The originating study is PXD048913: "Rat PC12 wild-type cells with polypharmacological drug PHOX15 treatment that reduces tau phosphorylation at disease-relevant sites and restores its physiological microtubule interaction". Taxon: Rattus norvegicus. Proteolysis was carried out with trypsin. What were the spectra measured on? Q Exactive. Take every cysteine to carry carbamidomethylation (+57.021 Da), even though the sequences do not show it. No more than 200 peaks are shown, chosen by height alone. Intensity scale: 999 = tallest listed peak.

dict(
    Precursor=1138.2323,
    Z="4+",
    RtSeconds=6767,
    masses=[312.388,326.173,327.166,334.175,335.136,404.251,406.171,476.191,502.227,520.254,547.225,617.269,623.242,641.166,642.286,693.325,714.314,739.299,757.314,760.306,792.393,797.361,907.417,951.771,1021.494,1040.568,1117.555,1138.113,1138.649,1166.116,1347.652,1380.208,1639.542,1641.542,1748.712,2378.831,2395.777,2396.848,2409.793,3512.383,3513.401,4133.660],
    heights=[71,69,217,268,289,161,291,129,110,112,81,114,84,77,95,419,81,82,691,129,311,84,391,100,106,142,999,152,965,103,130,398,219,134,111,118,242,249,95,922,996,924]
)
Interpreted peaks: 404.251 (y4); 693.325 (y6); 792.393 (y7); 907.417 (y8); 1117.555 (y10); 3512.383 (y31); 334.175 (b3); 520.254 (b4); 797.361 (b6); 617.269 (b5-NH3); 1347.652 (b12-NH3); 326.173 (DPI internal); 327.166 (PQT internal); 335.136 (NYG internal); 406.171 (NYGA internal); 623.242 (PGHSDE internal); 642.286 (PQTWE internal); 714.314 (PIDVCE internal); 757.314 (PQTWED internal); 3513.401 (y31 isotope)
First choice: GYIWNYGAIPQTWEDPGHSDEHTGCCGDNDPIDVCEIGSK - low, 60%
Precursor neutral mass: 4548.900 Da